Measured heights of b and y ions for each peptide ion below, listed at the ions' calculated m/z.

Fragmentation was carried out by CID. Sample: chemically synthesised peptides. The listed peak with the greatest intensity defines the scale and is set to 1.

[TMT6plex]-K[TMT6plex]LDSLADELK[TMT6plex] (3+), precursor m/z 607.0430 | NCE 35
294.218[0.03] [b1²⁺],
350.760[0.03] [b2²⁺],
376.276[0.18] [y1],
408.273[1.00] [b3²⁺],
451.789[0.12] [b4²⁺],
489.360[0.15] [y2],
508.331[0.17] [b5²⁺],
543.850[0.34] [b6²⁺],
560.308[0.17] [y8²⁺],
587.428[0.06] [b1],
616.850[0.02] [y9²⁺],
618.402[0.21] [y3],
665.885[0.25] [b8²⁺],
700.512[0.02] [b2],
722.427[0.10] [b9²⁺],
733.429[0.27] [y4],
804.466[0.13] [y5],
815.539[0.03] [b3],
902.571[0.01] [b4],
917.551[0.02] [y6],
1004.583[0.20] [y7],
1086.692[0.01] [b6],
1119.609[0.01] [y8],
1201.719[0.02] [b7],
1232.694[0.01] [y9]

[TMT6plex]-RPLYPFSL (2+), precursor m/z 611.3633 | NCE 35
219.134[0.10] [y2],
366.202[0.33] [y3],
380.239[0.23] [b4²⁺],
386.271[0.23] [b1],
428.766[0.70] [b5²⁺],
463.255[0.37] [y4],
502.300[1.00] [b6²⁺],
545.816[1.00] [b7²⁺],
596.408[0.27] [b3],
626.318[0.10] [y5],
759.471[0.80] [b4],
836.455[0.10] [y7],
1003.593[0.27] [b6],
1090.625[0.03] [b7]

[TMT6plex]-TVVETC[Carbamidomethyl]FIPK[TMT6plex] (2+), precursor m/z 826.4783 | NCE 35
331.218[0.08] [b1],
376.276[0.10] [y1],
430.286[0.13] [b2],
473.328[1.00] [y2],
529.355[0.14] [b3],
586.413[0.07] [y3],
658.397[0.22] [b4],
733.481[0.06] [y4],
759.445[0.11] [b5],
893.512[0.09] [y5],
919.476[0.11] [b6],
994.559[0.15] [y6],
1066.544[0.30] [b7],
1123.602[0.11] [y7],
1179.628[0.52] [b8],
1222.670[0.09] [y8],
1321.739[0.04] [y9]

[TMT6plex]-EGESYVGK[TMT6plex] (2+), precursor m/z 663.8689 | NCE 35
359.213[0.17] [b1],
376.276[0.11] [y1],
416.234[0.09] [b2],
433.297[0.37] [y2],
484.766[0.01] [y7²⁺],
532.366[0.17] [y3],
545.277[0.32] [b3],
632.309[1.00] [b4],
695.429[0.15] [y4],
782.461[0.38] [y5],
795.372[0.22] [b5],
894.441[0.27] [b6],
911.504[0.06] [y6],
951.462[0.06] [b7],
968.525[0.34] [y7]

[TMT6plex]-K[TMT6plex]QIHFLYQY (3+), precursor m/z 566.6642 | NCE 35
182.081[0.07] [y1],
310.140[0.10] [y2],
414.789[0.07] [b3²⁺],
473.203[0.10] [y3],
483.318[0.33] [b4²⁺],
556.282[0.20] [y8²⁺],
613.395[1.00] [b6²⁺],
694.926[1.00] [b7²⁺],
758.956[0.87] [b8²⁺]